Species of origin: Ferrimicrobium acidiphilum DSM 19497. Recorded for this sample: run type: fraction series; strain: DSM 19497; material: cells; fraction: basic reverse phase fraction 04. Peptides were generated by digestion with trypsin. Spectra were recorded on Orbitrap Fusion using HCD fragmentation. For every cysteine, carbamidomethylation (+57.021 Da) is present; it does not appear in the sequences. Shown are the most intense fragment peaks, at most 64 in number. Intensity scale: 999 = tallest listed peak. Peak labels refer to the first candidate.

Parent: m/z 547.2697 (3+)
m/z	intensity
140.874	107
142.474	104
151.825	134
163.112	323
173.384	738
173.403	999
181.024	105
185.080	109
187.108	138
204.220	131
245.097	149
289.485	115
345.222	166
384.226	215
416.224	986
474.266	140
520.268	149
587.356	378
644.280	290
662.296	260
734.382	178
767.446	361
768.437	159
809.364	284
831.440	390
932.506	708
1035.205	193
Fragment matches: y3 +GIR at 345.222 | y4 +E at 474.266 | y5 +L at 587.356 | y6 +M[+15.9949] at 734.382 | y7 +P at 831.440 | y7++ at 416.224 | b5 at 662.296 | b6 +F at 809.364 | y7-CH4SO at 767.446 | y7-CH4SO++ at 384.226 | b5-H2O at 644.280
Rank 1: HFFETFPM[+15.9949]LEGIR
Chance of being right: 99%
Modified residues: oxidation on M8
Molecular formula: C77H110N18O20S
Monoisotopic mass: 1638.7864 Da
Precursor error: +0.5 ppm
Intensity explained: 46%
Cleavages seen: 6 of 12
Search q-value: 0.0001
From protein: Gamma-glutamylputrescine oxidoreductase (puuB2, A0A0D8FXG9)
Measured neutral mass: 1638.787 Da
Order not shown by the fragments: H1-T5, G11-R13